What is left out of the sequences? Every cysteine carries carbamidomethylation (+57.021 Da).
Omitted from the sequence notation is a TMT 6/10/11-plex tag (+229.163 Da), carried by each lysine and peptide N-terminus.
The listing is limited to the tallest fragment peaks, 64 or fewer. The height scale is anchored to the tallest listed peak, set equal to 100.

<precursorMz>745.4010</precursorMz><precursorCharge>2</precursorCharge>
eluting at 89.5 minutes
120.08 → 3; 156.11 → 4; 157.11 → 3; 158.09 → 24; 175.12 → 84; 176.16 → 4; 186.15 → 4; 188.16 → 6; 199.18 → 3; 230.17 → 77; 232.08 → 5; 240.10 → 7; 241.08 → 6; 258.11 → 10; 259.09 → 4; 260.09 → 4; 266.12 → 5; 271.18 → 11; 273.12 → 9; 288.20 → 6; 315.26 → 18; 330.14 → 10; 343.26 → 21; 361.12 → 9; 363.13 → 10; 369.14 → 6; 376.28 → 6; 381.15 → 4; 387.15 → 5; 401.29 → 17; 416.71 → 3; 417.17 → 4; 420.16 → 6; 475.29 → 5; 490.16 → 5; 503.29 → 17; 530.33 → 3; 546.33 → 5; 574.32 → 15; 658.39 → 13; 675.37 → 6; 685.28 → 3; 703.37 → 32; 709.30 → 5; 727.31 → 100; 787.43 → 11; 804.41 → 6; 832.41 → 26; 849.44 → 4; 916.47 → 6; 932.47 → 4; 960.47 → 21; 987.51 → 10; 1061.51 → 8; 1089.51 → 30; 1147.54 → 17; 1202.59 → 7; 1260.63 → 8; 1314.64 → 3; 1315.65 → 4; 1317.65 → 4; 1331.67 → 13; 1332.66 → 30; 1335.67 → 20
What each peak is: 175.12 -> y1 +R, 288.20 -> y2 +L, 401.29 -> y3 +L, 530.33 -> y4 +E, 658.39 -> y5 +Q, 787.43 -> y6 +E, 916.47 -> y7 +E, 987.51 -> y8 +A, 1147.54 -> y9 +C, 343.26 -> b1 +L, 503.29 -> b2 +C, 574.32 -> b3 +A, 703.37 -> b4 +E, 832.41 -> b5 +E, 960.47 -> b6 +Q, 1089.51 -> b7 +E, 1202.59 -> b8 +L, 157.11 -> y1-H2O, 158.09 -> y1-NH3, 271.18 -> y2-NH3, 315.26 -> a1, 475.29 -> a2, 546.33 -> a3, 675.37 -> a4, 804.41 -> a5, 932.47 -> a6, 1061.51 -> a7, 232.08 -> CA internal, 240.10 -> EQ-H2O internal, 241.08 -> EE-H2O internal, 258.11 -> EQ internal, 259.09 -> EE internal, 361.12 -> CAE internal, 369.14 -> EEQ-H2O internal, 387.15 -> EEQ internal, 490.16 -> CAEE internal, 230.17 -> intact tag
Best match: LCAEEQELLR (99%)
Matched intensity: 67%
Backbone bonds with an ion: 9 of 9
Residues whose order the peaks leave open: none

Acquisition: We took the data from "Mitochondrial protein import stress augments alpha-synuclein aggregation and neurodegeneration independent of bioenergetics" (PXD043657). Source organism: Mus musculus. Sample details: material: spinal cord, Triton X-100 insoluble fraction; extract: 0.5% Triton X-100 insoluble fraction. The protein sample was treated with trypsin for digestion. Run on Orbitrap Fusion Lumos.